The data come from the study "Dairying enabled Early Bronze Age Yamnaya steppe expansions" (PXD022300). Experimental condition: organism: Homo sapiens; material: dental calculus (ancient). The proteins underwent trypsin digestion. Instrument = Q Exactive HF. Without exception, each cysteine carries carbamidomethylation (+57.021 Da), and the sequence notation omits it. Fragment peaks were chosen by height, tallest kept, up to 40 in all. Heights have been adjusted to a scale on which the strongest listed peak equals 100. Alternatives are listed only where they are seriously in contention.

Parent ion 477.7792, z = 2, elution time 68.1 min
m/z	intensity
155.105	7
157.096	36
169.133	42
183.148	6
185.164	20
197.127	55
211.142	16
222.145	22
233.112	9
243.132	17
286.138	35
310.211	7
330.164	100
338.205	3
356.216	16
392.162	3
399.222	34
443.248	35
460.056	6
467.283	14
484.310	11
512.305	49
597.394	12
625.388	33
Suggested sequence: GVELLLPVD [near certain, 99%]
Molecular formula: C44H75N9O14
Monoisotopic mass: 953.5433 Da
Precursor error: +0.5 ppm
Precursor neutral mass: 953.544 Da
Specificity: one end was not made by the enzyme
Explained peaks:
  157.096 b(2)
  169.133 int. PV-CO
  183.148 int. LP-CO
  197.127 int. PV
  211.142 int. LP
  233.112 y(2)
  243.132 int. EL
  286.138 b(3)
  310.211 int. LPV
  330.164 y(3)
  338.205 int. ELL-H2O
  356.216 int. ELL
  399.222 b(4)
  443.248 y(4)
  484.310 a(5)
  512.305 b(5)
  597.394 a(6)
  625.388 b(6)